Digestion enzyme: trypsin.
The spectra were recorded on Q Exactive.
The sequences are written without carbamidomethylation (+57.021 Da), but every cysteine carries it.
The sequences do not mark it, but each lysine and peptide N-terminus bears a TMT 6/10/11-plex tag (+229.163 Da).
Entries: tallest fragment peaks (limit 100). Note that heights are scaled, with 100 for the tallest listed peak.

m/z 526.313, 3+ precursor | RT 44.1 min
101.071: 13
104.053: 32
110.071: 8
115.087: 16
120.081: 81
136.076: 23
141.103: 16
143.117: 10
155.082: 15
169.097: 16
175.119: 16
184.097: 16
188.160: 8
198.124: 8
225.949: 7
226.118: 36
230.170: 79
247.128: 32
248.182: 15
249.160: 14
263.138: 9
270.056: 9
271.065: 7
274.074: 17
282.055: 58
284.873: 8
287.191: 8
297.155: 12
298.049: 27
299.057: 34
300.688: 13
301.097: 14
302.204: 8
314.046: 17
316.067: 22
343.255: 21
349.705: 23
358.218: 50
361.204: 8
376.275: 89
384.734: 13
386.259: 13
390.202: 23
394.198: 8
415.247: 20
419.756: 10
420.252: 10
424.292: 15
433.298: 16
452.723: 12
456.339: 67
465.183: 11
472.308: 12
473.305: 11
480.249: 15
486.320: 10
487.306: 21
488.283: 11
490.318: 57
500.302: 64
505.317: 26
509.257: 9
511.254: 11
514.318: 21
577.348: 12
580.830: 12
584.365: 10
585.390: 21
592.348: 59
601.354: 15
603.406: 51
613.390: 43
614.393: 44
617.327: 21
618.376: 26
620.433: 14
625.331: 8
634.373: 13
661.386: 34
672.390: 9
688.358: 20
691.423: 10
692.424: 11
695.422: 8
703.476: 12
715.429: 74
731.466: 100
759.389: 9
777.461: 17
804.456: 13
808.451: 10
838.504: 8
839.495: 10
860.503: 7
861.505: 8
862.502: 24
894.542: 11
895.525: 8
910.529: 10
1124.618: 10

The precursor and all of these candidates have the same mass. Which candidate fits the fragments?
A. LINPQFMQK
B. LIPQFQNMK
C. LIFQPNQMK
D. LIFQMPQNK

LIFQMPQNK, candidate D. b and y ion matches: 3 for A, 3 for B, 5 for C and 10 for D.

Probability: 0.99
Ions assigned:
| m/z | ion |
|---|---|
| 101.071 | imm. Q |
| 104.053 | imm. M |
| 120.081 | imm. F |
| 230.170 | tag ion |
| 343.255 | b1 |
| 349.705 | y4-17^2+ |
| 358.218 | y4^2+ |
| 376.275 | y1 |
| 456.339 | b2 |
| 472.308 | y2-18 |
| 490.318 | y2 |
| 585.390 | b3-18 |
| 601.354 | y3-17 |
| 603.406 | b3 |
| 618.376 | y3 |
| 715.429 | y4 |
| 731.466 | b4 |
| 862.502 | b5 |